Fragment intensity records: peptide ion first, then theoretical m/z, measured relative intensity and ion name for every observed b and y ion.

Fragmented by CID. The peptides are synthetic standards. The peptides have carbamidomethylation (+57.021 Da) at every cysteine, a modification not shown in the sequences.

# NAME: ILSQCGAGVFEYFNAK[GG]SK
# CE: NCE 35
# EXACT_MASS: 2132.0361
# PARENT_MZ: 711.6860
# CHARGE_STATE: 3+
Peak m/z | rel_int | Annotation
:-: | :-: | :-:
953.941 | 999 | y16^2
673.841 | 330 | y10^2
661.363 | 260 | y5
808.431 | 260 | y6
846.396 | 250 | y14^2
971.495 | 180 | y7
910.425 | 170 | y15^2
886.445 | 160 | b9
1010.483 | 160 | y17^2
624.306 | 130 | y9^2
766.381 | 120 | y13^2
476.283 | 110 | y3
547.320 | 110 | y4
702.351 | 100 | y11^2
227.175 | 80 | b2
1162.556 | 80 | b11
486.251 | 70 | y7^2
1100.537 | 70 | y8
1247.605 | 60 | y9
602.297 | 50 | b5
787.377 | 50 | b8
404.719 | 40 | y6^2
950.457 | 40 | b16^2
234.145 | 30 | y2
314.207 | 30 | b3
442.266 | 30 | b4
550.772 | 30 | y8^2
659.318 | 30 | b6
730.355 | 30 | b7
1033.514 | 30 | b10
1325.620 | 30 | b12
737.870 | 20 | y12^2
331.185 | 10 | y5^2
993.973 | 10 | b17^2
$$$$

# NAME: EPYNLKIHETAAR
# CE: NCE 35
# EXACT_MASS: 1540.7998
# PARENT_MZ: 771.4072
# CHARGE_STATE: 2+
Peak m/z | rel_int | Annotation
:-: | :-: | :-:
706.886 | 999 | y12^2
658.359 | 357 | y11^2
684.342 | 357 | y6
797.426 | 285 | y7
925.521 | 214 | y8
418.241 | 143 | y4
547.283 | 71 | y5
576.828 | 71 | y10^2
$$$$

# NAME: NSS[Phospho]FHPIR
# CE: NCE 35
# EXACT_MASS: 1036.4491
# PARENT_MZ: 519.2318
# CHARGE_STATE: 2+
Peak m/z | rel_int | Annotation
:-: | :-: | :-:
462.210 | 999 | y7^2
385.256 | 370 | y3
669.383 | 240 | y5
653.208 | 170 | b5
418.694 | 160 | y6^2
335.195 | 120 | y5^2
175.119 | 70 | y1
863.345 | 50 | b7
836.381 | 40 | y6
202.082 | 20 | b2
432.176 | 20 | b7^2
261.661 | 10 | y4^2
288.203 | 10 | y2
375.634 | 10 | b6^2
522.315 | 10 | y4
$$$$

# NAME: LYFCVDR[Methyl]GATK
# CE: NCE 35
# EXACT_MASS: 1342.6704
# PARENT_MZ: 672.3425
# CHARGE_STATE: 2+
Peak m/z | rel_int | Annotation
:-: | :-: | :-:
534.269 | 999 | y9^2
546.336 | 809 | y5
615.800 | 509 | y10^2
1067.530 | 500 | y9
1096.524 | 440 | b9
920.462 | 430 | y8
1197.572 | 330 | b10
798.349 | 290 | b6
661.363 | 250 | y6
760.431 | 230 | y7
277.155 | 190 | b2
584.254 | 140 | b4
460.735 | 120 | y8^2
968.466 | 120 | b7
248.160 | 110 | y2
376.219 | 80 | y4
424.223 | 80 | b3
599.290 | 80 | b10^2
513.247 | 70 | b8^2
1025.487 | 70 | b8
548.766 | 50 | b9^2
484.737 | 30 | b7^2
683.322 | 30 | b5
319.198 | 20 | y3
331.185 | 20 | y6^2
1230.594 | 20 | y10
$$$$

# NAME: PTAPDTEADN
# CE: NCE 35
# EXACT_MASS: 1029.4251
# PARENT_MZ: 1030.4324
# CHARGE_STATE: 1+
Peak m/z | rel_int | Annotation
:-: | :-: | :-:
898.379 | 999 | b9
761.295 | 679 | y7
832.332 | 410 | y8
783.352 | 250 | b8
712.315 | 210 | b7
482.225 | 130 | b5
583.272 | 90 | b6
549.215 | 50 | y5
933.380 | 30 | y9
$$$$

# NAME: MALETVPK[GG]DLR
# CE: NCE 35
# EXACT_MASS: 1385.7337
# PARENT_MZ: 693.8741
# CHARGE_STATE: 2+
Peak m/z | rel_int | Annotation
:-: | :-: | :-:
742.421 | 999 | y5
592.835 | 200 | y9^2
942.537 | 200 | y7
645.368 | 180 | y4
288.203 | 160 | y2
841.489 | 160 | y6
628.354 | 150 | y10^2
1099.545 | 120 | b9
1071.579 | 80 | y8
445.212 | 60 | b4
316.169 | 50 | b3
546.259 | 50 | b5
606.818 | 40 | b10^2
403.230 | 30 | y3
536.293 | 20 | y8^2
471.772 | 10 | y7^2
1184.663 | 10 | y9
1212.629 | 10 | b10
$$$$

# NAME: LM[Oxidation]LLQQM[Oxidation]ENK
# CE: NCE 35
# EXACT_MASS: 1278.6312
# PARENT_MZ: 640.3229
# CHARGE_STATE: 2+
Peak m/z | rel_int | Annotation
:-: | :-: | :-:
1019.519 | 999 | y8
793.351 | 656 | y6
906.435 | 484 | y7
374.211 | 444 | b3
261.127 | 353 | b2
665.292 | 272 | y5
487.295 | 212 | b4
583.781 | 192 | y9^2
615.353 | 182 | b5
537.234 | 172 | y4
743.412 | 91 | b6
890.447 | 81 | b7
1133.533 | 71 | b9
510.263 | 50 | y8^2
390.198 | 40 | y3
$$$$

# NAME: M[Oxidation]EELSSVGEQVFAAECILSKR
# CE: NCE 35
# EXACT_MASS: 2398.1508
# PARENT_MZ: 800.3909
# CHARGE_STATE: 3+
Peak m/z | rel_int | Annotation
:-: | :-: | :-:
940.980 | 999 | y17^2
997.522 | 619 | y18^2
1062.044 | 460 | y19^2
897.464 | 430 | y16^2
853.948 | 190 | y15^2
406.128 | 150 | b3
519.212 | 80 | b4
277.085 | 60 | b2
776.445 | 50 | y6
1126.565 | 50 | y20^2
711.382 | 40 | y12^2
976.524 | 40 | y8
1047.562 | 40 | y9
1194.630 | 40 | y10
606.244 | 30 | b5
775.903 | 30 | y13^2
388.726 | 20 | y6^2
390.246 | 20 | y3
597.819 | 20 | y10^2
693.276 | 20 | b6
804.414 | 20 | y14^2
905.487 | 20 | y7
503.330 | 10 | y4
792.344 | 10 | b7
$$$$